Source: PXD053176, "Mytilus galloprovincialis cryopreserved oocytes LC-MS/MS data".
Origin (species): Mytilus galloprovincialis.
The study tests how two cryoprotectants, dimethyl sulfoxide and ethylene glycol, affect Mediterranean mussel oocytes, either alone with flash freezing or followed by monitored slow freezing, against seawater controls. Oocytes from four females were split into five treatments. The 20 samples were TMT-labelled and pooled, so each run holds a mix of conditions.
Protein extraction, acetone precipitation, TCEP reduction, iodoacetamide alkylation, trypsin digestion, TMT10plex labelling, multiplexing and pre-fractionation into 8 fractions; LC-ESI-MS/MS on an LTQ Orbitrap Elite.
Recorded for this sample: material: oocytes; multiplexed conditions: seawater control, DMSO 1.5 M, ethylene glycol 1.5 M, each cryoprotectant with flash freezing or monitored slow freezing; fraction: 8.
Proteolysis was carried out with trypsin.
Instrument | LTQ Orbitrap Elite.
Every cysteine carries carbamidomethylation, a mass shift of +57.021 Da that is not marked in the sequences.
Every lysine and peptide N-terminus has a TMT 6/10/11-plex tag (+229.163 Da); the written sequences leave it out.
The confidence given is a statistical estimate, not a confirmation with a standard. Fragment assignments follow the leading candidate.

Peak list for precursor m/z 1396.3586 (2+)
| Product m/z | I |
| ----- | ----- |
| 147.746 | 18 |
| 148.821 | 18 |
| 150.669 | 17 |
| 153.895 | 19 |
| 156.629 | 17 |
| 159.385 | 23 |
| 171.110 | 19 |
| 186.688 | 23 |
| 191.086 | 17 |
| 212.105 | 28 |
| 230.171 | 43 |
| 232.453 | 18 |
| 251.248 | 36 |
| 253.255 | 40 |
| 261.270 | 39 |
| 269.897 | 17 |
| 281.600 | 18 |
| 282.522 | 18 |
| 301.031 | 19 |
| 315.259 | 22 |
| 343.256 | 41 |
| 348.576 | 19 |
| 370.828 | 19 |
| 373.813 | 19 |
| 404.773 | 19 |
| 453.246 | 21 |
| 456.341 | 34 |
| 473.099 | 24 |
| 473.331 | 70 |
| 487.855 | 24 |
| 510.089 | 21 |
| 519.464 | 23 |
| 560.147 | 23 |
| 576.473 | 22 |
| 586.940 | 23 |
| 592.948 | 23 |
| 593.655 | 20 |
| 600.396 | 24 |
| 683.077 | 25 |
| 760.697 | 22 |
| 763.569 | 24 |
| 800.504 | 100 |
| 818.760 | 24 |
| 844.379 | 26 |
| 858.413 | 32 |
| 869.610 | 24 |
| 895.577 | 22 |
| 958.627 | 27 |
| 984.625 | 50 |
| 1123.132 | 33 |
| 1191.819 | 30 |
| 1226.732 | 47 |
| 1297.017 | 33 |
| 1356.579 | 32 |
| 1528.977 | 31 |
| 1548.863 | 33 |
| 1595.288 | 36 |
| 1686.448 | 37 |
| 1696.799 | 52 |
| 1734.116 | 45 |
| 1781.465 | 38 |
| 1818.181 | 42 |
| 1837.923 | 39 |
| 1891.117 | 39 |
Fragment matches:
  800.504 b(6)
  473.331 y(2)
  984.625 b(8)
  1226.732 b(11)
  230.171 cleaved tag
  343.256 b(1)
  1891.117 b(17)
  456.341 b(2)
  600.396 b(4)
  895.577 b(7)-H2O
  315.259 a(1)
  453.246 int PNIQ
Proposed peptide: LLGSVTIAQGGVLPNIQAMLLPK
Confidence in the match: fairly confident, 90%
Mods: only the fixed ones
Formula: C122[13C]8H225N29[15N]2O33S
Precursor error: +7.7 ppm
Matched intensity: 27%
From protein: Histone H2A (H2A.X, H6T4K5)
Species: Mytilus galloprovincialis
Measured neutral mass: 2790.703 Da